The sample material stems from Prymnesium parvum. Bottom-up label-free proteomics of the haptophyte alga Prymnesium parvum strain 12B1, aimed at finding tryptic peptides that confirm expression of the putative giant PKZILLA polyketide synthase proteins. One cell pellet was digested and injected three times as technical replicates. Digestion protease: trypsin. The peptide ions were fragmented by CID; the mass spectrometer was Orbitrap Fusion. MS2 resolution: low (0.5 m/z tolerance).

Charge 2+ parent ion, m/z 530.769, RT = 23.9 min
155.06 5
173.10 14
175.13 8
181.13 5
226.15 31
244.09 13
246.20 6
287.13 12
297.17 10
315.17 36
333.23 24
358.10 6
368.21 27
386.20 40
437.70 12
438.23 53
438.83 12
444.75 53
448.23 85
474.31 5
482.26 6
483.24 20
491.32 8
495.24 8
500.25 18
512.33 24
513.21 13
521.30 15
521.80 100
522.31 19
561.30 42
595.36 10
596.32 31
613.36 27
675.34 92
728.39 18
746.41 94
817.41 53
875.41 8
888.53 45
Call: ATAAANIDSAR, probability 99%
Modified residues: none; Chemical formula: C42H73N15O17; Intensity explained: 84%; Cleavages seen: 10 of 10; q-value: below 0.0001; Organism: Prymnesium parvum; Observed mass: 1059.523 Da; Order not shown by the fragments: none
Ions assigned: 155.06 -> b2-H2O+, 173.10 -> b2+, 175.13 -> y1+, 226.15 -> b3-H2O+, 244.09 -> b3+, 246.20 -> y2+, 287.13 -> a4+, 297.17 -> b4-H2O+, 315.17 -> b4+, 333.23 -> y3+, 368.21 -> b5-H2O+, 386.20 -> b5+, 444.75 -> y9++, 448.23 -> y4+, 482.26 -> b6-H2O+, 483.24 -> b6-NH3+, 495.24 -> y10++, 500.25 -> b6+, 521.80 -> precursor-H2O++, 561.30 -> y5+, 595.36 -> b7-H2O+, 596.32 -> b7-NH3+, 613.36 -> b7+, 675.34 -> y6+, 728.39 -> b8+, 746.41 -> y7+, 817.41 -> y8+, 888.53 -> y9+